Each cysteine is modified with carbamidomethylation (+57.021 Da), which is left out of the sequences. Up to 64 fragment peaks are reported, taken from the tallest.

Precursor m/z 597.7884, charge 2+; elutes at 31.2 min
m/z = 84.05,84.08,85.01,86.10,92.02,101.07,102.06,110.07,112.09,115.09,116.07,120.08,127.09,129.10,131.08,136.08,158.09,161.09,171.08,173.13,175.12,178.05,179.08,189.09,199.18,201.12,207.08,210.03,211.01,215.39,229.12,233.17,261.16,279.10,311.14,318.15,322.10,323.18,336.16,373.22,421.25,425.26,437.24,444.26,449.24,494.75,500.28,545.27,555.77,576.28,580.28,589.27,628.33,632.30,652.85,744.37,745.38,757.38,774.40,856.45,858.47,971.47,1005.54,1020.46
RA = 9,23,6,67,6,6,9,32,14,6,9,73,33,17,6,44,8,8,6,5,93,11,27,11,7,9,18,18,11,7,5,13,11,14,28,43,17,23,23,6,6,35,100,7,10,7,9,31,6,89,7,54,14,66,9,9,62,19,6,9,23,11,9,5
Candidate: [Carbamyl]-YDVEQWRR (0.85)
Mods: carbamylation on the N-terminus | Monoisotopic mass: 1193.5578 Da | Precursor error: +3.7 ppm | Matched intensity: 36% | Bonds covered: 5 of 7 | Species: Candidatus Nitrospira | Order not fixed by the main ion series: Q5-R7
Peak identities: {"437.24": "y6 2+", "175.12": "y1", "589.27": "p-NH3 2+", "136.08": "imm Y", "179.08": "a1", "323.18": "y4 2+", "757.38": "y5-NH3", "207.08": "b1", "322.10": "b2", "628.33": "y4-NH3", "112.09": "imm R-NH3", "971.47": "y7-NH3", "856.45": "y6-NH3", "102.06": "imm E", "500.28": "y3-NH3", "84.05": "imm E-H2O", "158.09": "y1-NH3", "494.75": "y7 2+", "101.07": "imm Q", "774.40": "y5", "1020.46": "b7"}

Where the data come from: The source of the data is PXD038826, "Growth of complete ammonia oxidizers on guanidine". Derived from Candidatus Nitrospira inopinata. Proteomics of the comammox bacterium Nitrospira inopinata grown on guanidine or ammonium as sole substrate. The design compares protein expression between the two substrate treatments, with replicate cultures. Cells lysed in urea/thiourea, reduced with DTT, alkylated with iodoacetamide, trypsin digested, desalted on C18 ZipTips; nanoLC-MS on Q Exactive HF, Orbitrap MS 350-1550 m/z at 120,000 resolution. The peptides result from digestion with trypsin. MS2 spectra: HCD, acquired on Q Exactive HF.